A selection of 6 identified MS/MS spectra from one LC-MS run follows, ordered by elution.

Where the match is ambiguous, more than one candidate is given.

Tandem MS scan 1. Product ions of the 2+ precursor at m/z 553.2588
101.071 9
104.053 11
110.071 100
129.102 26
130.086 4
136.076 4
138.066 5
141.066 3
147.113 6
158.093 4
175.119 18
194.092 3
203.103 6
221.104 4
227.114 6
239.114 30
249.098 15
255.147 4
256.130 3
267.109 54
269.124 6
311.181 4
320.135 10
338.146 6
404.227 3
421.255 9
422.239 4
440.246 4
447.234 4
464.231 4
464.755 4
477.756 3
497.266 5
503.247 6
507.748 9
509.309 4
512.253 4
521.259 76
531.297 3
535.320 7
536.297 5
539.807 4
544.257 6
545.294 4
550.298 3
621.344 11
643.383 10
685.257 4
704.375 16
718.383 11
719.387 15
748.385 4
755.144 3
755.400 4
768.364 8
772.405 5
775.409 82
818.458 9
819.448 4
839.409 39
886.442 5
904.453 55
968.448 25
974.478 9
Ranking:
  HEAM[Oxidation]AEFVR 0.99
Chemical formula: C47H72N14O15S
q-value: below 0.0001
Fragment ions:
imm M	104.053
imm H	110.071
y1-NH3	158.093
y1	175.119
a2	239.114
b2-H2O	249.098
b2	267.109
b3-H2O	320.135
b3	338.146
y3-NH3	404.227
y3	421.255
precursor-CH4SO^2	521.259
precursor-H2O^2	544.257
y4	550.298
b6	685.257
y6-CH4SO	704.375
y6	768.364
y7-CH4SO	775.409
y7	839.409
y8-CH4SO	904.453
y8	968.448

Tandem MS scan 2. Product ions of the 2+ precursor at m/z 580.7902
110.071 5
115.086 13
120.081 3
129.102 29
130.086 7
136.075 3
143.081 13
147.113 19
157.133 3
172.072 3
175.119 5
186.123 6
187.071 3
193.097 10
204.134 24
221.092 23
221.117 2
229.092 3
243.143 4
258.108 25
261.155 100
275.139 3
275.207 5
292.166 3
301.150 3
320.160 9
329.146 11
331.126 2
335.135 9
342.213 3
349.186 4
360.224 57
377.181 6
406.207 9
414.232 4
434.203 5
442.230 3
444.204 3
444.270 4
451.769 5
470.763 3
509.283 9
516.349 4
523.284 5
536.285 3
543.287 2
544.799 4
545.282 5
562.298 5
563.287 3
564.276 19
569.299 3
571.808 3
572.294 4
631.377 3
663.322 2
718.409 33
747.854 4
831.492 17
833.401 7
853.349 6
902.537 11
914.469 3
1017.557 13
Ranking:
  NGGVTYHLGDK 0.90
Chemical formula: C50H77N15O17
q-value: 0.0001
Fragment ions:
imm H	110.071
y1-H2O	129.102
y1-NH3	130.086
imm Y	136.075
y1	147.113
b2	172.072
b3	229.092
y3-H2O	301.150
y4-H2O	414.232
y5	569.299
y7	833.401
y8-H2O	914.469
Probably co-isolated: AADALSDQLKK/2 at m/z 580.32, with b2 143.081, b3 258.108, y2 275.207, b4 329.146, b5 442.230, y4 516.349, y5 631.377, y6 718.409, y7 831.492, y9 1017.557

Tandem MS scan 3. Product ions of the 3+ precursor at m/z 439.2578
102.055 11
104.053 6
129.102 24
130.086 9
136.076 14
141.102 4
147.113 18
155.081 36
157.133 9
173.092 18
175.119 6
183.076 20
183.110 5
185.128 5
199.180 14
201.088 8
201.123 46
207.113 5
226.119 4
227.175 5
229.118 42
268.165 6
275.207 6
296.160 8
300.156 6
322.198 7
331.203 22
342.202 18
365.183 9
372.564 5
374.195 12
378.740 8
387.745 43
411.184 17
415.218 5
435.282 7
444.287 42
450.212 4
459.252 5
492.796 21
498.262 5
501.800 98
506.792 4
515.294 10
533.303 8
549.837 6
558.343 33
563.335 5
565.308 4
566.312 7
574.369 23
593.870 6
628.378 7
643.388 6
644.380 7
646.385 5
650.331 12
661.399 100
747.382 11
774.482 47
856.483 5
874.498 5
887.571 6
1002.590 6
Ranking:
  EALDLLSGNKKK 0.99
Chemical formula: C57H102N16O19
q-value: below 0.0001
Fragment ions:
a1	102.055
y1-H2O	129.102
y1-NH3	130.086
y1	147.113
internal AL-CO	157.133
a2	173.092
b2-H2O	183.076
internal AL	185.128
internal LL-CO	199.180
b2	201.088
internal LS	201.123
internal LL	227.175
internal LD	229.118
y2	275.207
b3-H2O	296.160
internal ALD	300.156
y6-H2O^2	322.198
y6^2	331.203
internal LDL	342.202
y10^3	372.564
y7-H2O^2	378.740
y7^2	387.745
b4-H2O	411.184
y8-H2O^2	435.282
y8^2	444.287
y9-H2O^2	492.796
y9^2	501.800
y10^2	558.343
y5	574.369
y6-H2O	643.388
y6	661.399
y7	774.482
y8	887.571
y9	1002.590

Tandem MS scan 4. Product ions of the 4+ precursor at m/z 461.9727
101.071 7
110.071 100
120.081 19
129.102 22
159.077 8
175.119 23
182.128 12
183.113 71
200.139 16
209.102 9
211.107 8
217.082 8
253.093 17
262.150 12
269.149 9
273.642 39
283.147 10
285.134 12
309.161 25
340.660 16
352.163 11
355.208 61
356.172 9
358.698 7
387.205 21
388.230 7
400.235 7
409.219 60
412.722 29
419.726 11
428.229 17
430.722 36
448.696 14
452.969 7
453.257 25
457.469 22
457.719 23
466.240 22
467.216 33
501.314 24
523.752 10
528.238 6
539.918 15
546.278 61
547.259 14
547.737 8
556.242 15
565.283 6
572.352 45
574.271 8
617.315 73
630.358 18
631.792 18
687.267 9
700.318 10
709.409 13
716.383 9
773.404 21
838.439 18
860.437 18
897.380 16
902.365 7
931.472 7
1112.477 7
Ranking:
  QVAFHDTDASGVAHFSR 0.99
Chemical formula: C80H117N25O26
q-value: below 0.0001
Fragment ions:
a1	101.071
imm H	110.071
imm F	120.081
internal AS	159.077
y1	175.119
a2	200.139
internal AH	209.102
b2-NH3	211.107
internal DT	217.082
internal HD	253.093
y2	262.150
y4^2	273.642
b5-H2O^2	283.147
internal FH	285.134
y5^2	309.161
b6-H2O^2	340.660
internal AFH	356.172
y6^2	358.698
y7^2	387.205
y3	409.219
b4-H2O	428.229
y8^2	430.722
b8-H2O^2	448.696
precursor-H2O^4	457.469
precursor-NH3^4	457.719
y9^2	466.240
y13^3	467.216
y10^2	523.752
y15^3	539.918
y4	546.278
b11-H2O^2	556.242
b5-H2O	565.283
y5	617.315
y12^2	631.792
y13^2	700.318
y6	716.383
y7	773.404
y8	860.437
b8-NH3	897.380
y9	931.472

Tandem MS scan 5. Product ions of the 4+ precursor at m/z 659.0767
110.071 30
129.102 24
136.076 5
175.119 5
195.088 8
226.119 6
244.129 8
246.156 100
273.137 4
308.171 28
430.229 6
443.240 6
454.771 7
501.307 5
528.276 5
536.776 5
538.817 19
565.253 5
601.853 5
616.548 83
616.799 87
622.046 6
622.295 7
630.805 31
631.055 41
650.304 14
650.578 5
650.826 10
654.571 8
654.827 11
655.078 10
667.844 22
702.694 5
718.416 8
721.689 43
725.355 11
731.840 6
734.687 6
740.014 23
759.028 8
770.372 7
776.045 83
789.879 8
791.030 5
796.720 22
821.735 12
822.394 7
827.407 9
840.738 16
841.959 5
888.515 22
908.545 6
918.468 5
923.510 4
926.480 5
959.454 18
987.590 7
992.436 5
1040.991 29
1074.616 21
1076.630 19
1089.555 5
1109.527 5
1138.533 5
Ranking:
  LGHYGNRGSLEDYVGNREIAADAR 0.99
Chemical formula: C111H173N37O38
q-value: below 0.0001
Fragment ions:
imm H	110.071
imm Y	136.076
y1	175.119
internal GH	195.088
y2	246.156
b3	308.171
b10^2	528.276
y10^2	536.776
y22^4	616.548
y22^4+i	616.799
y23^4	630.805
y23^4+i	631.055
b12^2	650.304
precursor-H2O^4	654.571
precursor-H2O^4+i	654.827
precursor-H2O^4+2i	655.078
y12^2	667.844
y20^3	721.689
y13^2	725.355
b13^2	731.840
b20^3	734.687
y21^3	776.045
y14^2	789.879
b22^3	796.720
y22^3	821.735
y23^3	840.738

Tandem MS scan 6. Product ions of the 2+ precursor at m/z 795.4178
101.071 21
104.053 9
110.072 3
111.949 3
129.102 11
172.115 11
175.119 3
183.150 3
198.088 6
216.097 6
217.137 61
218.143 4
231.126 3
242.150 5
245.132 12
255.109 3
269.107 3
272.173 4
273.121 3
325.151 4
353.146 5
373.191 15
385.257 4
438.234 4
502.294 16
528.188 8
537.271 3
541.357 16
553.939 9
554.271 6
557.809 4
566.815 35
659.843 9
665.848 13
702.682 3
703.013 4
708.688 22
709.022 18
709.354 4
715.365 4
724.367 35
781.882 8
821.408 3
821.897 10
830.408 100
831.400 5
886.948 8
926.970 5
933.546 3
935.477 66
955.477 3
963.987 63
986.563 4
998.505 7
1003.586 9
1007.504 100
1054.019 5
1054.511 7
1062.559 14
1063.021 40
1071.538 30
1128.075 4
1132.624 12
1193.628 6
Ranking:
  MKHMEAIVLSMTAK 0.90
Chemical formula: C68H120N18O19S3
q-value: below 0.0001
Fragment ions:
imm M	104.053
imm H	110.072
y1-H2O	129.102
y5	537.271
y12^2	665.848
y9	933.546
y11	1193.628

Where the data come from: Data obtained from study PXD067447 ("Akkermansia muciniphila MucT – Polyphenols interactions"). The origin of the sample is Akkermansia muciniphila ATCC BAA-835. Sample details: strain: MucT (ATCC BAA-835); material: cells; medium: basal medium; treatment: vehicle control; time: 21 h. The enzyme used for digestion was trypsin. Acquisition: HCD on Orbitrap Exploris 480.